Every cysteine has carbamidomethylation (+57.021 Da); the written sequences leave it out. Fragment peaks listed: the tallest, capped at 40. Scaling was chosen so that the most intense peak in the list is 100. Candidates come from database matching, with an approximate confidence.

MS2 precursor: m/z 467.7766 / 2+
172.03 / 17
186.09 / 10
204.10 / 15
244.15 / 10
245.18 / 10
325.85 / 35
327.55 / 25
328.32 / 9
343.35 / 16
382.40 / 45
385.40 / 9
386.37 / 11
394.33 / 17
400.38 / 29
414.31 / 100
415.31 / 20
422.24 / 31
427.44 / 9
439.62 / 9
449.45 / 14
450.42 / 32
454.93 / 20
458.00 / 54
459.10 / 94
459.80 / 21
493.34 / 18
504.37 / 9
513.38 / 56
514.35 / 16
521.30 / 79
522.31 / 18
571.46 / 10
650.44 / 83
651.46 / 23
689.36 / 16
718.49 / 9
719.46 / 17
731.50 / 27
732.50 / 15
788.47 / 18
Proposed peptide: GNIHVPIGK (99%)
Precursor mass error: -1.0 ppm; Bond coverage: 6 of 8; Species: Bacillus subtilis; Measured neutral mass: 933.539 Da; Specificity: one end was not made by the enzyme
Annotation: 204.10 y2, 414.31 y4, 513.38 y5, 650.44 y6, 325.85 y6^2, 382.40 y7^2, 172.03 b2, 422.24 b4, 521.30 b5, 731.50 b7, 788.47 b8, 186.09 y2-H2O, 504.37 b5-NH3, 493.34 a5, 459.10 prec-H2O^2, 415.31 y4 13C, 514.35 y5 13C, 522.31 b5 13C, 651.46 y6 13C, 732.50 b7 13C

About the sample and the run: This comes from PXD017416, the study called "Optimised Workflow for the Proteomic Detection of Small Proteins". The biological material was derived from Bacillus subtilis subsp. subtilis str. 168. Conditions of this sample: strain: 168 trp+; material: cells (intracellular proteins); extract: Lys-C digest; method: LTQ Orbitrap Elite, CID. Fragmentation | CID. Fragment tolerance: 0.5 m/z.